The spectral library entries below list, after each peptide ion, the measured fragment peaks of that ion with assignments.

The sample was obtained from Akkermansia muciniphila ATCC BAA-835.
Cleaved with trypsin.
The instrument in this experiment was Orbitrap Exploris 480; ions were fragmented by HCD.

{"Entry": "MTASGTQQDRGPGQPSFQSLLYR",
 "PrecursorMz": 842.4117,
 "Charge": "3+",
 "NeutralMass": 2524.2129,
 "peaks": [
  {"peak_mz": 101.071, "i": 6, "label": "imm(Q)"},
  {"peak_mz": 104.053, "i": 24, "label": "imm(M)"},
  {"peak_mz": 110.071, "i": 5},
  {"peak_mz": 120.081, "i": 5, "label": "imm(F)"},
  {"peak_mz": 129.102, "i": 10},
  {"peak_mz": 160.079, "i": 29},
  {"peak_mz": 175.119, "i": 12, "label": "y1"},
  {"peak_mz": 187.144, "i": 9},
  {"peak_mz": 205.100, "i": 30, "label": "a2"},
  {"peak_mz": 215.085, "i": 27, "label": "b2-H2O"},
  {"peak_mz": 215.138, "i": 7},
  {"peak_mz": 233.095, "i": 24, "label": "b2"},
  {"peak_mz": 251.149, "i": 6},
  {"peak_mz": 286.123, "i": 28, "label": "b3-H2O"},
  {"peak_mz": 286.176, "i": 8},
  {"peak_mz": 304.132, "i": 6, "label": "b3"},
  {"peak_mz": 391.165, "i": 6, "label": "b4"},
  {"peak_mz": 555.801, "i": 35, "label": "y9 2+"},
  {"peak_mz": 583.271, "i": 6},
  {"peak_mz": 651.385, "i": 12, "label": "y5"},
  {"peak_mz": 699.452, "i": 7},
  {"peak_mz": 759.370, "i": 5},
  {"peak_mz": 779.442, "i": 14, "label": "y6"},
  {"peak_mz": 803.427, "i": 21, "label": "y14 2+"},
  {"peak_mz": 833.946, "i": 5},
  {"peak_mz": 836.414, "i": 6, "label": "precursor-H2O 3+"},
  {"peak_mz": 860.943, "i": 15, "label": "y15 2+"},
  {"peak_mz": 884.536, "i": 16},
  {"peak_mz": 885.538, "i": 22},
  {"peak_mz": 916.465, "i": 6, "label": "y16-NH3 2+"},
  {"peak_mz": 924.977, "i": 22, "label": "y16 2+"},
  {"peak_mz": 926.503, "i": 14, "label": "y7"},
  {"peak_mz": 955.567, "i": 15},
  {"peak_mz": 956.569, "i": 19},
  {"peak_mz": 980.493, "i": 10, "label": "y17-NH3 2+"},
  {"peak_mz": 981.013, "i": 7},
  {"peak_mz": 989.001, "i": 27, "label": "y17 2+"},
  {"peak_mz": 1013.545, "i": 14, "label": "y8"},
  {"peak_mz": 1025.481, "i": 6},
  {"peak_mz": 1026.617, "i": 9},
  {"peak_mz": 1027.615, "i": 15},
  {"peak_mz": 1039.527, "i": 22, "label": "y18 2+"},
  {"peak_mz": 1059.034, "i": 5, "label": "y19-H2O 2+"},
  {"peak_mz": 1059.528, "i": 12, "label": "y19-NH3 2+"},
  {"peak_mz": 1068.042, "i": 55, "label": "y19 2+"},
  {"peak_mz": 1068.530, "i": 64},
  {"peak_mz": 1069.485, "i": 14},
  {"peak_mz": 1102.557, "i": 8, "label": "y20-H2O 2+"},
  {"peak_mz": 1103.046, "i": 13, "label": "y20-NH3 2+"},
  {"peak_mz": 1110.595, "i": 66, "label": "y9"},
  {"peak_mz": 1111.568, "i": 100},
  {"peak_mz": 1112.056, "i": 77},
  {"peak_mz": 1113.026, "i": 8},
  {"peak_mz": 1127.657, "i": 12},
  {"peak_mz": 1128.659, "i": 24},
  {"peak_mz": 1138.073, "i": 10, "label": "y21-H2O 2+"},
  {"peak_mz": 1138.561, "i": 14, "label": "y21-NH3 2+"},
  {"peak_mz": 1147.070, "i": 74, "label": "y21 2+"},
  {"peak_mz": 1183.534, "i": 6},
  {"peak_mz": 1197.593, "i": 29, "label": "y22 2+"},
  {"peak_mz": 1198.631, "i": 19},
  {"peak_mz": 1199.690, "i": 20},
  {"peak_mz": 1327.751, "i": 9},
  {"peak_mz": 1415.635, "i": 11, "label": "b14"}
]}
Certainty: 99%